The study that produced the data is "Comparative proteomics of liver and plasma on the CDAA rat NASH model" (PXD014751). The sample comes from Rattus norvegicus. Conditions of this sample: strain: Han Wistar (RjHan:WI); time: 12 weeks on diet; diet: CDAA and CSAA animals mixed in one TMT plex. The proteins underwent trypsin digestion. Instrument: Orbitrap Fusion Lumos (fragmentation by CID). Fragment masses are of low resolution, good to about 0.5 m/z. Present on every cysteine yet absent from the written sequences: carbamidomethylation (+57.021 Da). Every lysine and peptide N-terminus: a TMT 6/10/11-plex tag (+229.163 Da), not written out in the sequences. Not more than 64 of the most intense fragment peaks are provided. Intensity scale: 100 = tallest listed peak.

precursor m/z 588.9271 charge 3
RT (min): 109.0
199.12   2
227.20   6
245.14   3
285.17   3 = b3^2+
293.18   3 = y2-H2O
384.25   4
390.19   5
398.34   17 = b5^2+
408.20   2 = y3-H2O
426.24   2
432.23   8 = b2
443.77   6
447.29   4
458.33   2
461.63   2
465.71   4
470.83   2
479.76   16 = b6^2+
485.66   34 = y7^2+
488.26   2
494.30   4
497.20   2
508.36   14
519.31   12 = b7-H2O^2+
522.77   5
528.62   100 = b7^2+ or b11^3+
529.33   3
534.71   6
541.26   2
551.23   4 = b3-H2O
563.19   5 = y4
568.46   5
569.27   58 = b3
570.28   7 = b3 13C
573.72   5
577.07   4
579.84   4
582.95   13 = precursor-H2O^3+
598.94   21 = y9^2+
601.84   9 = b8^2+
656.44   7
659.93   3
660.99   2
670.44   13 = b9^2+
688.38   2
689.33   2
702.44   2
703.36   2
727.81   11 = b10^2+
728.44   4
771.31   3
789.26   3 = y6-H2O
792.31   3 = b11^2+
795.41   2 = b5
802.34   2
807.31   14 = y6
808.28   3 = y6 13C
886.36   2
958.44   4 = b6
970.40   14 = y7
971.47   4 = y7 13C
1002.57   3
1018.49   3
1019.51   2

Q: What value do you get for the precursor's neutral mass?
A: 1763.759 Da, the result of (m/z minus 1.00728) times 3.

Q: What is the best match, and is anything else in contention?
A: SDHPEYPFHDEY [0.99]

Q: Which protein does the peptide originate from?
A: Aldo-keto reductase family 1 member D1 (Akr1d1, P31210), residues 315 to 326.

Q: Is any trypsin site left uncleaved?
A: It has none.

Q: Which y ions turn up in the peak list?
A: y4, y6, y7 and y9.

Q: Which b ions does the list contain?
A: b2, b3, b5, b6, b8, b9, b10 and b11.